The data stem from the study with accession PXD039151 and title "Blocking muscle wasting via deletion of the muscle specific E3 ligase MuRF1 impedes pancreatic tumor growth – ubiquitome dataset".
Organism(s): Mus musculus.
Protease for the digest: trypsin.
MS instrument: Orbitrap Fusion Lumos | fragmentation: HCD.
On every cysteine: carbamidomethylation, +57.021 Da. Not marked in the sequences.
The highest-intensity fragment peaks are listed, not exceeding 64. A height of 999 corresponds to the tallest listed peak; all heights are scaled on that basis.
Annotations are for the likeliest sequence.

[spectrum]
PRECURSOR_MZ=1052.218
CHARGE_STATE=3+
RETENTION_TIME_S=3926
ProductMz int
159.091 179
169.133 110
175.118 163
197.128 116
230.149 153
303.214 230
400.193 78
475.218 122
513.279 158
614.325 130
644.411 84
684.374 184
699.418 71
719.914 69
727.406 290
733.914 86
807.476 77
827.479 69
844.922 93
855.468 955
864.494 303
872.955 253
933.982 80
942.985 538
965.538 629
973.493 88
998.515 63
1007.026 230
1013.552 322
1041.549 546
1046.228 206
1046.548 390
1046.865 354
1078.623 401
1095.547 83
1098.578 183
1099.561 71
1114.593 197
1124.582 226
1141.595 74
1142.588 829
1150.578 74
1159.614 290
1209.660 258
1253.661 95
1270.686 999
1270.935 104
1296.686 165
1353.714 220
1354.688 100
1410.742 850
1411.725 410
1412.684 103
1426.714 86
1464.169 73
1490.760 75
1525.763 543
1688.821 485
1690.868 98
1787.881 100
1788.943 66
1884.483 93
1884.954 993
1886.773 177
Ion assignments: 159.091 imm W; 169.133 PV-CO internal; 175.118 y1; 197.128 PV internal; 230.149 TK internal; 303.214 y2; 400.193 b3; 475.218 PVYD internal; 513.279 b4; 614.325 b5; 644.411 y5; 684.374 b11 2+; 699.418 a6; 727.406 b6; 733.914 b12 2+; 807.476 y6; 844.922 y15 2+; 855.468 b7; 864.494 y7; 872.955 b14 2+; 933.982 y17-H2O 2+; 942.985 y17 2+; 965.538 y8; 973.493 b17 2+; 998.515 y18-NH3 2+; 1007.026 y18 2+; 1013.552 a8; 1041.549 b8; 1046.228 parent-H2O 3+; 1046.548 parent-NH3 3+; 1078.623 y9; 1095.547 b19 2+; 1114.593 a9; 1124.582 b9-H2O; 1141.595 y20-H2O 2+; 1142.588 b9; 1150.578 y20 2+; 1209.660 y10; 1253.661 b10-NH3; 1270.686 b10; 1296.686 y11; 1353.714 y12; 1410.742 y13; 1426.714 b25 2+; 1490.760 b26 2+; 1525.763 y14; 1688.821 y15; 1787.881 y16; 1884.954 y17
Hits:
* RNEITLQWTKPVYDGGSMITGYIVEKR (confidence 99%)
Modified residues: none; Formula: C141H224N38O42S; Monoisotopic mass: 3153.6281 Da; Explained intensity: 86%; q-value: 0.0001; Source protein: Titin (Ttn, A2ASS6); Protein positions: 25323-25349; Species: Mus musculus; Stretches of unproven order: R1-E3, I23-E25